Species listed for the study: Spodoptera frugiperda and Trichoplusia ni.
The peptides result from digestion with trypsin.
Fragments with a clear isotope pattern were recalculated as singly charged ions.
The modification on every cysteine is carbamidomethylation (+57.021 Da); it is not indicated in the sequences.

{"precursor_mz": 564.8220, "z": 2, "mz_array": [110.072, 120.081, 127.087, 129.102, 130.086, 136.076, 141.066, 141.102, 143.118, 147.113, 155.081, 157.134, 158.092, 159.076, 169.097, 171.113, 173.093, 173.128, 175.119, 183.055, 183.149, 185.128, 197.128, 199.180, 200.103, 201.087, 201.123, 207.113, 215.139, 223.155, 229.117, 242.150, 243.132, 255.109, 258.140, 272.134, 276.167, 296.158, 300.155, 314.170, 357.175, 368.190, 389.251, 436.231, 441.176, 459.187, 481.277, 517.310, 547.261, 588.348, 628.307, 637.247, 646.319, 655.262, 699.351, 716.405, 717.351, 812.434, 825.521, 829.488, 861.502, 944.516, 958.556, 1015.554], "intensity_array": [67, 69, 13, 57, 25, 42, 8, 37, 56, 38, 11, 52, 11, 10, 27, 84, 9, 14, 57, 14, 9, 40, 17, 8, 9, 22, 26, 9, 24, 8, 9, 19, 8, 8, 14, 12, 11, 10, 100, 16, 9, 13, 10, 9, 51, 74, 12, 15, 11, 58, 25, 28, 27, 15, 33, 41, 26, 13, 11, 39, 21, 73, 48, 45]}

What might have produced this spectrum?
IADLQAQLTR, probability 99%

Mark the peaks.
157.13 a2; 158.09 y1-17; 175.12 y1; 185.13 b2; 276.17 y2; 300.16 b3; 357.18 DLQ internal; 389.25 y3; 517.31 y4; 588.35 y5; 716.41 y6; 829.49 y7; 944.52 y8; 1015.55 y9

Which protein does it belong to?
SFRICE_019526 (LOC118268857, A0A2H1VDG5, Spodoptera frugiperda), residues 576 to 585; number of other genes with the same peptide: 1.